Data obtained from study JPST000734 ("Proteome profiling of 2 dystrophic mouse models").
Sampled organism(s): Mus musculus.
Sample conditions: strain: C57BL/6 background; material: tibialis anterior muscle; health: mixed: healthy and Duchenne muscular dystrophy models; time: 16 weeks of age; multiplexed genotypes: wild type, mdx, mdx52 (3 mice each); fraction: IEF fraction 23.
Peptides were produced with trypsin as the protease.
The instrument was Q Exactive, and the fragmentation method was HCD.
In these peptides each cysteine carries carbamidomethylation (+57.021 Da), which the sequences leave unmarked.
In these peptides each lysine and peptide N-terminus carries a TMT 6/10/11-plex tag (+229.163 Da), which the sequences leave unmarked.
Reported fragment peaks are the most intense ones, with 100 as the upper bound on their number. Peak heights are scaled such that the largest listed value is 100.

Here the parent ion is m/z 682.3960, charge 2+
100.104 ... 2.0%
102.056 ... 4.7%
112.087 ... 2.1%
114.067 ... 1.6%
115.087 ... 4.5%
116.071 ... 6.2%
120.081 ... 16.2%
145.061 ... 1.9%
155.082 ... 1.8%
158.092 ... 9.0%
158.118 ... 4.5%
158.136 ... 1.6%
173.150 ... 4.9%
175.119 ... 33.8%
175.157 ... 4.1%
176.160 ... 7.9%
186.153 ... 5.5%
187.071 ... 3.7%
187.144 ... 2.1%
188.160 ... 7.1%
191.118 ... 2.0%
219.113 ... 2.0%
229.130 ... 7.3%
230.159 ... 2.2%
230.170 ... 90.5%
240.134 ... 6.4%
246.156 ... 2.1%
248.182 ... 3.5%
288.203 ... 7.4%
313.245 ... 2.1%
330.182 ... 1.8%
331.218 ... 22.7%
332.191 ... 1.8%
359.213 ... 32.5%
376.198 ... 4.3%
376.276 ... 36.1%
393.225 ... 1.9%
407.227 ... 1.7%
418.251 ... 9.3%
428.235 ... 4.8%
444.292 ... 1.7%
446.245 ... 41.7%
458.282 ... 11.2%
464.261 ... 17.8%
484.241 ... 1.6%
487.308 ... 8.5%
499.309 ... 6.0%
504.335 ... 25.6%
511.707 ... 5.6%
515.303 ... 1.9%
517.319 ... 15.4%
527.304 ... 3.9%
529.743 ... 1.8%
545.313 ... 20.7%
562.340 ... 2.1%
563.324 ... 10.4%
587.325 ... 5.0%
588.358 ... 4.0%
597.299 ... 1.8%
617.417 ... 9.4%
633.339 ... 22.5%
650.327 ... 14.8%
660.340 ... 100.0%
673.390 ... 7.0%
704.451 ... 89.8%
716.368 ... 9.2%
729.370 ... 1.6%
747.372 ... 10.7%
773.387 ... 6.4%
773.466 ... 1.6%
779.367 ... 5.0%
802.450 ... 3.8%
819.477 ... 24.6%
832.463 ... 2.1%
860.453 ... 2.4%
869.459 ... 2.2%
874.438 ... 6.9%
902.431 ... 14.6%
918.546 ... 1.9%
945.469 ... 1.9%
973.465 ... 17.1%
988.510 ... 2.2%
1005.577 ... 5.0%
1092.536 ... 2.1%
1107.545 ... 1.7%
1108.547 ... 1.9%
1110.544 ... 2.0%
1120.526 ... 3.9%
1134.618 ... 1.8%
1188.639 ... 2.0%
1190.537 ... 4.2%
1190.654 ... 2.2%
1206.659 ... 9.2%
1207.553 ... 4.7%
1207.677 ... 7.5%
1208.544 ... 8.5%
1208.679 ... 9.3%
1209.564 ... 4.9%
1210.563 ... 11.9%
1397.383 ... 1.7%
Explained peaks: 376.276: y1, 504.335: y2, 617.417: y3, 704.451: y4, 819.477: y5, 918.546: y6, 1005.577: y7, 359.213: b1, 446.245: b2, 545.313: b3, 660.340: b4, 747.372: b5, 860.453: b6, 988.510: b7, 487.308: y2-NH3, 802.450: y5-NH3, 428.235: b2-H2O, 527.304: b3-H2O, 331.218: a1, 418.251: a2, 517.319: a3, 832.463: a6, 673.390: p-H2O²⁺, 102.056: imm. E, 230.170: whole tag
Possible sequences: {"ESVN(deam)SIQK": "firm, 99%"}
Monoisotopic mass: 1362.7760 Da
Mass error: +1.0 ppm
Share of listed intensity explained: 58%
Bond coverage: 7 of 7
Taxon: Mus musculus
Measured neutral mass: 1362.777 Da
Residues whose order the peaks leave open: none